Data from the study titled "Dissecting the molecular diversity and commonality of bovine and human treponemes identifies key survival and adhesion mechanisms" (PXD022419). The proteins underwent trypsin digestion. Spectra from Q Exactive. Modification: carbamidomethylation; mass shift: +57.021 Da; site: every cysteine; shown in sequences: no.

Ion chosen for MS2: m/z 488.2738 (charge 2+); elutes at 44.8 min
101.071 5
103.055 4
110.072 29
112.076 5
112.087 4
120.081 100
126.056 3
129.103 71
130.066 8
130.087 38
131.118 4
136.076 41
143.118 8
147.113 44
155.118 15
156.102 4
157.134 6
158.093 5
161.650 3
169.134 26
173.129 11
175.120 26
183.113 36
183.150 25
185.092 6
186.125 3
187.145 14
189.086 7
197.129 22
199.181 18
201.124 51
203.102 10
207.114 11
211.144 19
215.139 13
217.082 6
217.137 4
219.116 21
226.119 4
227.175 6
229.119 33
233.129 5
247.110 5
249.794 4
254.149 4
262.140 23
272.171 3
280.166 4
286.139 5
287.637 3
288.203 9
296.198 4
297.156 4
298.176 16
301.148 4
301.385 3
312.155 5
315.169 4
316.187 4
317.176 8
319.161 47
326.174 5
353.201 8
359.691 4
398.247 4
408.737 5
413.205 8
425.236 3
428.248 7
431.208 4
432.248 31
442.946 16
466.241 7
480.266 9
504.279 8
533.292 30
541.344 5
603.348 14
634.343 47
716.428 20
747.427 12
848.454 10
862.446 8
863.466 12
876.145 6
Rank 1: LDITTLGDK 99%
Modified residues: none; Monoisotopic mass: 974.5284 Da; Error: +4.7 ppm; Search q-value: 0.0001; Precursor neutral mass: 974.533 Da; Residues the ladder does not order: none
Explained peaks: 129.103 y1-H2O, 130.087 y1-NH3, 147.113 y1, 201.124 a2, 229.119 b2, 262.140 y2, 286.139 LGD internal, 298.176 ITT-H2O internal, 301.148 y3-H2O, 316.187 ITT internal, 319.161 y3, 425.236 b4-H2O, 432.248 y4, 533.292 y5, 634.343 y6, 747.427 y7, 862.446 y8